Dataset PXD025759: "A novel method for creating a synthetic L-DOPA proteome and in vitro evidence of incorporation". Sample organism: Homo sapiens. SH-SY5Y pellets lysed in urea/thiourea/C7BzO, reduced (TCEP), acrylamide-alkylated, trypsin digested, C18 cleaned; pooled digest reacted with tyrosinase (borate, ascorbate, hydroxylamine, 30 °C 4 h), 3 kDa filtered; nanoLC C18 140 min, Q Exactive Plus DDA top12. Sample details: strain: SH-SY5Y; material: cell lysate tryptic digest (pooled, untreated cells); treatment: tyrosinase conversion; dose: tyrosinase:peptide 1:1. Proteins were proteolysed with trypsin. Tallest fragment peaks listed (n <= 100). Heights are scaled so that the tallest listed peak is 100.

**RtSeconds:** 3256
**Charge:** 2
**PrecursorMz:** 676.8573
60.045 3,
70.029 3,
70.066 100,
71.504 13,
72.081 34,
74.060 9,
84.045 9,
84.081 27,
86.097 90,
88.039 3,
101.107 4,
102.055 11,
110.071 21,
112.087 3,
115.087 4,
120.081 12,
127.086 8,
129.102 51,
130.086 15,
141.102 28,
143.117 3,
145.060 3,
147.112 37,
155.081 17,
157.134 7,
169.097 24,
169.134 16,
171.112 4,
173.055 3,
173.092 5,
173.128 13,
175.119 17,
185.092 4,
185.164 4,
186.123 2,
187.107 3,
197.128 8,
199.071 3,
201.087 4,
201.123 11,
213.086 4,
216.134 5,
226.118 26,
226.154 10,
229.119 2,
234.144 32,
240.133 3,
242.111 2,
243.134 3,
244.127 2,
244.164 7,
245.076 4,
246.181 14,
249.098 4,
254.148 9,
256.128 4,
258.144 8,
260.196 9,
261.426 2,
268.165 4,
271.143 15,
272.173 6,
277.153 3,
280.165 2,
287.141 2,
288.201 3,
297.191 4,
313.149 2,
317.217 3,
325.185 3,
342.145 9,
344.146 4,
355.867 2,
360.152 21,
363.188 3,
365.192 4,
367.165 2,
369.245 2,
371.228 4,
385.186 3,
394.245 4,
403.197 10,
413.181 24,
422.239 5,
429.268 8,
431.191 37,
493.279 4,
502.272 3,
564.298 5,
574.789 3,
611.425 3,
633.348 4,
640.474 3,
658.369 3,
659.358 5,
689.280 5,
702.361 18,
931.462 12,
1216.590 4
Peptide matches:
  PAGPVASAPELESK (0.99)
Modifications: none; Formula: C59H97N15O21; Precursor error: +1.3 ppm; Explained intensity: 61%; Backbone bonds with an ion: 8 of 13; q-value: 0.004; Protein match: Neutral amino acid transporter A (SLC1A4, P43007); Residues: 515-528; Species: Homo sapiens; Precursor neutral mass: 1351.700 Da
Assignments: 147.11: y1; 234.14: y2; 363.19: y3; 702.36: y6; 931.46: y9; 564.30: y11++; 169.10: b2; 226.12: b3; 422.24: b5; 493.28: b6; 129.10: y1-H2O; 130.09: y1-NH3; 216.13: y2-H2O; 141.10: a2; 394.25: a5; 127.09: GP-CO internal; 143.12: VA-CO internal; 155.08: GP internal; 169.13: PV-CO internal; 171.11: VA internal; 197.13: PV internal; 240.13: VAS-H2O internal; 243.13: EL internal; 254.15: GPV internal; 256.13: SAP internal; 258.14: VAS internal; 268.17: PVA internal; 325.19: AGPV internal; 60.05: immonium S; 70.07: immonium P; 72.08: immonium V; 84.05: immonium E-H2O; 84.08: immonium K-NH3; 86.10: immonium L/I; 101.11: immonium K; 102.06: immonium E